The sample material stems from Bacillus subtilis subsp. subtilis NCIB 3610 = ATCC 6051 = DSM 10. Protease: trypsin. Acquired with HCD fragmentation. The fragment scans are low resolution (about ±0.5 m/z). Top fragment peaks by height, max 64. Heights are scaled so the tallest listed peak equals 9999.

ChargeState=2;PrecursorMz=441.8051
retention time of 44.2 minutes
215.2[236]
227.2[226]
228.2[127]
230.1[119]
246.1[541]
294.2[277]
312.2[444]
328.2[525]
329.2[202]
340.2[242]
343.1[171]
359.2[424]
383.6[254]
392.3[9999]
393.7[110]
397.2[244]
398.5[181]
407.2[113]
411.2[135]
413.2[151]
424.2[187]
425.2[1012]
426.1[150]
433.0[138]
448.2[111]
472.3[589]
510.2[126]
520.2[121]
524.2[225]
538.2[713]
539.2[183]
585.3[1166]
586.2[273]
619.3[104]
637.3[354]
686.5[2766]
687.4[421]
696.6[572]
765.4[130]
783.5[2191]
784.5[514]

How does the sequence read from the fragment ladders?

The precursor at m/z 441.8051, charge 2+, has a neutral mass of 881.596 Da.

Take water plus a proton (19.018) as the start and read the y series from the C-terminus:
y2 246.1: +227.1 = a gap that fits A + R, or K/Q + V, or L/I + N (order open)
y3 359.2: +113.1 = L/I
y4 472.3: +113.1 = L/I
y5 585.3: +113.0 = L/I
y6 686.5: +101.2 = T
y7 783.5: +97.0 = P
From the end of the y ladder to the whole peptide (MH+): 99.1 = V

b-ion series, N-terminus onward, starting at 1.007 (a proton):
b 411.2: +410.2 = residues left unassigned
b 524.2: +113.0 = L/I
b 637.3: +113.1 = L/I
Last b ion to whole peptide (MH+, less water): 227.3 = a gap that fits A + R, or K/Q + V, or L/I + N (order open)

Reading, N- to C-terminus: VPTLLL(227.1 Da) (unresolved stretches are given as masses). I and L are not distinguished.

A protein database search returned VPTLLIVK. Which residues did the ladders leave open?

227.1: VK, 227.163 by calculation
Its calculated mass is 881.595 Da, and the precursor gives 881.596.

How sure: confident
Peak identities: 246.1 = y2, 359.2 = y3, 392.3 = y7++, 411.2 = b4, 472.3 = y4, 524.2 = b5, 585.3 = y5, 586.2 = y5 13C, 637.3 = b6, 686.5 = y6, 687.4 = y6 13C, 783.5 = y7, 784.5 = y7 13C